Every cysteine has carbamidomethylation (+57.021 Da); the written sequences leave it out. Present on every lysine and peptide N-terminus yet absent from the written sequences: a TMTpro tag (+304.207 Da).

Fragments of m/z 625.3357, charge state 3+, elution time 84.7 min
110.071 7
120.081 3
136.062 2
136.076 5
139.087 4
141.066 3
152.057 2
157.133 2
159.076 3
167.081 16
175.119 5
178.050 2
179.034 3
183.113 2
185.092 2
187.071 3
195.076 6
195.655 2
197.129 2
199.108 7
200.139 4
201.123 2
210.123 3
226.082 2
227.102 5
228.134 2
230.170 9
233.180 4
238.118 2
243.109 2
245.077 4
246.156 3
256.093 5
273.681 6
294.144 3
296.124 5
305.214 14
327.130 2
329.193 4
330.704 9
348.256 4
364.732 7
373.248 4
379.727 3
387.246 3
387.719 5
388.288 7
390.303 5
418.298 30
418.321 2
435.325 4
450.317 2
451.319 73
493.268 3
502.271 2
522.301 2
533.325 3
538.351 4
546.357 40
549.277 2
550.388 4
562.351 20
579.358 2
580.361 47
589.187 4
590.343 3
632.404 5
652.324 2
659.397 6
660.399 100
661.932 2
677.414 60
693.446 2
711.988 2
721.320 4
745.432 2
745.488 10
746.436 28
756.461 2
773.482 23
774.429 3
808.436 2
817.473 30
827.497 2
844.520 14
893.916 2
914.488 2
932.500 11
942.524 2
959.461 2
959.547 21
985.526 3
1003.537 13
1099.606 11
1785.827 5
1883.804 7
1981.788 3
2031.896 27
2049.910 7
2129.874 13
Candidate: LQNIADAS[Phospho]PEK
Estimated confidence: very high, 99%
Formula: C66[13C]14H135N16[15N]4O28P
Error: +0.5 ppm
Intensity explained: 68%
Precursor neutral mass: 1872.985 Da
Assigned peaks: y1 = 451.319; y2 = 580.361; y3 = 677.414; b1 = 418.298; b2 = 546.357; b3 = 660.399; b4 = 773.482; b5 = 844.520; b6 = 959.547; y2-H2O = 562.351; y3-H2O = 659.397; y4-H3PO4 = 746.436; y5-H3PO4 = 817.473; y6-H3PO4 = 932.500; y7-H3PO4 = 1003.537; y7-H3PO4++ = 502.271; b4-NH3 = 756.461; b5-NH3 = 827.497; b6-NH3 = 942.524; b8-H3PO4 = 1099.606; a1 = 390.303; a3 = 632.404; a4 = 745.488; int. AD-CO = 159.076; int. AD = 187.071; int. PE-CO = 199.108; int. NI-CO = 200.139; int. PE = 227.102; int. NI = 228.134; int. QN = 243.109; tag ion = 305.214

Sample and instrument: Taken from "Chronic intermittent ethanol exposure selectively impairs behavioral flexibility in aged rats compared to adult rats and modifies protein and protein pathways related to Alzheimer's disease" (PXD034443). The biological source of the sample is Rattus norvegicus. Recorded for this sample: material: hippocampus; time: aged (70 weeks old at start); extract: phosphopeptide enrichment; tmt mix: ethanol gavage and water gavage rats; fraction: 11. Protease: trypsin. The experiment used Q Exactive HF as its mass spectrometer.